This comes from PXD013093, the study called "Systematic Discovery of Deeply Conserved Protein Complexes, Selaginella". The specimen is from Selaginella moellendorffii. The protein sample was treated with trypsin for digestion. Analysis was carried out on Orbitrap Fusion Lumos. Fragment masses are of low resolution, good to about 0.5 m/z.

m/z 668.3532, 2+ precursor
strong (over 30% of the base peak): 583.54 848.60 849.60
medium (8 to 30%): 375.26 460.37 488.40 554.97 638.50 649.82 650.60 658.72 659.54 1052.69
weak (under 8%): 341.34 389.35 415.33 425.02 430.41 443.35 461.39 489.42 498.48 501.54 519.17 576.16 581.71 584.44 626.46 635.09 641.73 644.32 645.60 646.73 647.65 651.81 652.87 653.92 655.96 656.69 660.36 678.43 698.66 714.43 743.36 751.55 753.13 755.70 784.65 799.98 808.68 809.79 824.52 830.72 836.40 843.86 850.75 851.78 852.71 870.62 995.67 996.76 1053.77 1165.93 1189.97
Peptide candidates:
- AVLGFPLGDTAM[Oxidation]K 99%
Modified residues: oxidation on M12
Molecular formula: C60H98N14O18S
Precursor mass error: +1.1 ppm
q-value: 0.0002
Ion assignments:
* 341.34 = b4
* 460.37 = a5
* 488.40 = b5
* 489.42 = b5 13C
* 583.54 = y11(2+)
* 638.50 = y6
* 659.54 = precursor-H2O(2+)
* 698.66 = b7
* 751.55 = y7
* 755.70 = b8
* 848.60 = y8
* 849.60 = y8 13C
* 870.62 = b9
* 995.67 = y9
* 996.76 = y9 13C
* 1052.69 = y10
* 1053.77 = y10 13C